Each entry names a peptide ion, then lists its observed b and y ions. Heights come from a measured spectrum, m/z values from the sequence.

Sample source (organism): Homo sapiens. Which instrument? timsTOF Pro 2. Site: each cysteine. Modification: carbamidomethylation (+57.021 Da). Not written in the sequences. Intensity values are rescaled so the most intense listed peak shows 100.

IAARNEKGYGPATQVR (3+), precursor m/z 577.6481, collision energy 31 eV
256.166	11	b3
287.669	43	y5++
336.195	78	y6++
364.706	96	y7++
392.227	65	b7++
402.246	44	y3
412.267	28	b4
420.738	71	b8++
446.238	32	y8++
502.270	82	b9++
503.294	46	y4
526.310	100	b5
530.780	24	b10++
538.796	42	y10++
574.331	85	y5
579.307	29	b11++
655.352	57	b6
671.383	90	y6
728.405	60	y7
729.378	56	b14++
773.908	56	y14++
783.447	38	b7
809.426	22	y15++
840.469	12	b8
891.468	57	y8
948.490	54	y9
1003.532	35	b9
1060.553	10	b10
1076.585	48	y10
1319.670	10	y12

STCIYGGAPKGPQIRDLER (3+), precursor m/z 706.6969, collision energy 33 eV
349.118	83	b3
417.246	29	y3
462.202	82	b4
532.273	15	y4
542.299	60	y9++
625.265	40	b5
654.873	88	y11++
718.902	53	y13++
747.413	100	y14++
810.345	62	b8
828.944	72	y15++
885.487	68	y16++
907.398	38	b9
965.502	65	y17++
1083.591	28	y9
1436.797	39	y13

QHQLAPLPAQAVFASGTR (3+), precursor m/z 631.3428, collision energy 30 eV
266.125	29	b2
333.188	14	y3
338.182	30	b6++
394.183	42	b3
420.220	59	y4
491.257	70	y5
552.793	65	y11++
578.305	82	b5
578.317	88	b11++
627.851	100	b12++
638.326	93	y6
737.394	83	y7
788.441	59	b7
808.431	28	y8
936.490	28	y9
956.531	60	b9
1007.527	25	y10
1104.580	17	y11
1155.627	43	b11

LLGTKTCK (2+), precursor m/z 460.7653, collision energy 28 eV
307.143	2	y2
385.245	5	b4
637.334	6	y5
694.355	100	y6
807.439	15	y7

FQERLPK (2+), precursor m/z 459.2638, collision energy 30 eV
244.166	100	y2
357.250	16	y3
405.177	30	b3
561.278	65	b4
642.393	18	y5
674.362	42	b5
770.452	72	y6

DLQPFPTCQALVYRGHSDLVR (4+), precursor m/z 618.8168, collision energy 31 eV
229.118	11	b2
357.177	26	b3
387.271	20	y3
454.230	32	b4
551.791	41	y9++
589.330	35	y5
601.325	86	y10++
657.867	47	y11++
693.386	61	y12++
726.389	11	y6
757.415	46	y13++
783.411	26	y7
837.431	12	y14++
887.954	84	y15++
936.481	100	y16++
1058.542	24	y18++

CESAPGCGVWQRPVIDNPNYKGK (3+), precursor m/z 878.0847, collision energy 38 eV
290.081	37	b2
377.113	47	b3
448.150	47	b4
495.293	18	y4
545.202	28	b5
609.336	32	y5
694.795	18	b12++
700.886	16	y12++
706.388	8	y6
762.255	21	b7
792.856	39	b14++
819.276	8	b8
820.431	44	y7
857.955	50	y14++
906.911	35	b16++
935.458	15	y8
936.000	47	y16++
1044.526	23	y18++
1093.052	100	y19++
1128.571	19	y20++
1172.087	41	y21++
1215.060	8	b21++
1236.608	25	y22++
1244.663	8	y11

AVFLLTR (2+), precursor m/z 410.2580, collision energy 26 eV
276.167	76	y2
318.181	100	b3
389.251	16	y3
502.335	44	y4
649.403	63	y5

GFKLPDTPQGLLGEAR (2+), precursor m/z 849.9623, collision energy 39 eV
333.192	40	b3
432.220	40	y4
446.276	100	b4
543.329	20	b5
545.304	32	y5
658.356	47	b6
715.410	38	y7
759.404	31	b7
940.521	31	y9
984.515	8	b9
1041.569	25	y10
1154.620	27	b11
1156.596	6	y11
1253.648	78	y12
1366.733	16	y13
1494.828	23	y14

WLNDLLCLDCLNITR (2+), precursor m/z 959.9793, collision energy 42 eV
276.167	19	y2
300.171	46	b2
389.251	35	y3
414.214	47	b3
503.294	57	y4
529.241	50	b4
616.378	29	y5
642.325	45	b5
755.409	24	b6
776.408	33	y6
891.435	50	y7
1004.519	59	y8
1143.550	20	b9
1164.550	100	y9
1277.634	70	y10
1390.718	50	y11
1619.788	20	y13